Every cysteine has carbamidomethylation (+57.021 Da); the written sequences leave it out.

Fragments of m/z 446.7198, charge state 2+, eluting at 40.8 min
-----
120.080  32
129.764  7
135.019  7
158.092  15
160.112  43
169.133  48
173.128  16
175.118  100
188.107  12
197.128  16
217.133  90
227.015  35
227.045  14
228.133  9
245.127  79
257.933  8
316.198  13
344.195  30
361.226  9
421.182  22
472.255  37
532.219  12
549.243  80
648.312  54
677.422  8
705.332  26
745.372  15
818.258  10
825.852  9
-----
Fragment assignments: 120.080 [immonium F], 158.092 [y(1)-NH3], 169.133 [int. VP-CO], 175.118 [y(1)], 197.128 [int. VP], 316.198 [a(3)], 344.195 [b(3)], 421.182 [y(3)], 472.255 [b(4)], 532.219 [y(4)-NH3], 549.243 [y(4)], 745.372 [y(6)]
Best hit: FVPQDMR
ID confidence: 55%
Runners-up: none in contention

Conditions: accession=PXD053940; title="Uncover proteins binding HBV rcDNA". The sample is from Homo sapiens. Peptides were produced with trypsin as the protease. Instrument: Orbitrap Exploris 480 (fragmentation by HCD).